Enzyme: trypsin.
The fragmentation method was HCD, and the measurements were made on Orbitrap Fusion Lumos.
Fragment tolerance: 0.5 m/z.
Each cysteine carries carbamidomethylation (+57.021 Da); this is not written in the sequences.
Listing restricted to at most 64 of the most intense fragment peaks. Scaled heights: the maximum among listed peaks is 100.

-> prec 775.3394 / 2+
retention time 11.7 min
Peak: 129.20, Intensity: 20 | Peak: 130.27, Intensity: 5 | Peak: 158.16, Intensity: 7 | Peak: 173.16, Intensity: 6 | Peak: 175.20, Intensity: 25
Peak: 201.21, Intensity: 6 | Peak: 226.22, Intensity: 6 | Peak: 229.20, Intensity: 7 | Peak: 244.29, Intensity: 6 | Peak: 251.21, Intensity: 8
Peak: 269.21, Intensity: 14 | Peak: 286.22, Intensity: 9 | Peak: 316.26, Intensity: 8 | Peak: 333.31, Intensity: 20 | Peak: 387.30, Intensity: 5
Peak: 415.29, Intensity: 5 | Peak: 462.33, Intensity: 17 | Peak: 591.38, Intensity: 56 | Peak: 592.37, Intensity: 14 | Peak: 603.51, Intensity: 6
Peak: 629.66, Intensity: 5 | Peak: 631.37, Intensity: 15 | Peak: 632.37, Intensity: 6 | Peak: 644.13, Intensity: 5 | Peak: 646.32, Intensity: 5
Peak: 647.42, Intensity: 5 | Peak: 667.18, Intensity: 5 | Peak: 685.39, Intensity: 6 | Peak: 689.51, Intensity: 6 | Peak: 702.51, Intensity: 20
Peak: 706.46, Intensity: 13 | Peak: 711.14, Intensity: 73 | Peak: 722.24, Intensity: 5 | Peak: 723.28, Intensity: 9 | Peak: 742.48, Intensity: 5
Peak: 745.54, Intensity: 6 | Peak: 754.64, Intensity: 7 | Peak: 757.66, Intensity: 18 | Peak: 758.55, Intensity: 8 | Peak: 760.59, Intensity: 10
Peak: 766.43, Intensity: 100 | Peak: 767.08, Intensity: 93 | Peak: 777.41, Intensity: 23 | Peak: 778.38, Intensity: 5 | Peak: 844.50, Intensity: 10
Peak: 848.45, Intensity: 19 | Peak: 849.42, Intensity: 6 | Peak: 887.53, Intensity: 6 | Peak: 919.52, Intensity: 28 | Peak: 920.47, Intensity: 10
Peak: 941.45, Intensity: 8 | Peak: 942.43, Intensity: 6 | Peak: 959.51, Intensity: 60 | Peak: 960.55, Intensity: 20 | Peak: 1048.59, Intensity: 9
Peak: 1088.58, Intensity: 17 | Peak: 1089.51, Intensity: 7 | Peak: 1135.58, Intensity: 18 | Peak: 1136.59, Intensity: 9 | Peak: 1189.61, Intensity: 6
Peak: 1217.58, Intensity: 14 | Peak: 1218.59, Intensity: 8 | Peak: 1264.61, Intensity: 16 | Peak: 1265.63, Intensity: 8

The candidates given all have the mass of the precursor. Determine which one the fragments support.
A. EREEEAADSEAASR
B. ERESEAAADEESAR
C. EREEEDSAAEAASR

B (ERESEAAADEESAR).

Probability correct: 99%
Marked peaks:
175.20: y1
333.31: y3
462.33: y4
591.38: y5
706.46: y6
777.41: y7
848.45: y8
919.52: y9
1048.59: y10
1135.58: y11
1264.61: y12
711.14: y13 2+
286.22: b2
415.29: b3
631.37: b5
702.51: b6
844.50: b8
959.51: b9
1088.58: b10
1217.58: b11
158.16: y1-NH3
229.20: y2-NH3
316.26: y3-NH3
689.51: y6-NH3
269.21: b2-NH3
685.39: b6-NH3
941.45: b9-H2O
387.30: a3
603.51: a5
745.54: a7
1189.61: a11
766.43: precursor-H2O 2+
592.37: y5 isotope
632.37: b5 isotope
778.38: y7 isotope
849.42: y8 isotope
920.47: y9 isotope
960.55: b9 isotope
1089.51: b10 isotope
1136.59: y11 isotope
1218.59: b11 isotope
1265.63: y12 isotope